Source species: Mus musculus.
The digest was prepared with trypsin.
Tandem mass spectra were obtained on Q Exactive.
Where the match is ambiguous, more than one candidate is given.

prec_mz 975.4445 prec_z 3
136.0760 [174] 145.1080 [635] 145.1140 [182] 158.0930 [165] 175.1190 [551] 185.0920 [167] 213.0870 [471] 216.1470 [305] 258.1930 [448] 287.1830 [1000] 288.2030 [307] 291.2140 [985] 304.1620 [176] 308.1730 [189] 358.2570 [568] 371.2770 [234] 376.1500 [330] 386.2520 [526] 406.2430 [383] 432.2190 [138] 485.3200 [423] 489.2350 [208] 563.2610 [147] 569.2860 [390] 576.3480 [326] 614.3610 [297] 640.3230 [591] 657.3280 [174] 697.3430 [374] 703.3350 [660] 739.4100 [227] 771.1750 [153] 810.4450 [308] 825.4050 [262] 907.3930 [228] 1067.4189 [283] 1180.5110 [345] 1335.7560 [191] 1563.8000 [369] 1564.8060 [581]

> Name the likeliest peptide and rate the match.
1) (+144.10)-YFNAGQTC(+57.02)VAPDYILC(+57.02)SQEMQER (prob. 0.99)

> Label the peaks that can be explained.
175.1190  y1
304.1620  y2
432.2190  y3
563.2610  y4
907.3930  y7
1067.4189  y8
1180.5110  y9
308.1730  b1
569.2860  b3
640.3230  b4
697.3430  b5
825.4050  b6
158.0930  y1-NH3
376.1500  int(PDY)
489.2350  int(PDYI)
136.0760  imm. Y
145.1080  cleaved tag

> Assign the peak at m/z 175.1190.
m/z 175.1190 corresponds to y1, i.e. the last residue (R), charge 1+.

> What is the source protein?
Aldehyde dehydrogenase family 3 member B2 (Aldh3b2, E9Q3E1), residues 250 to 272 (other genes whose proteins hold it: 1).

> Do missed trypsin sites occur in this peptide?
Missed cleavages: none.

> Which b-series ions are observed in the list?
b1, b3, b4, b5 and b6.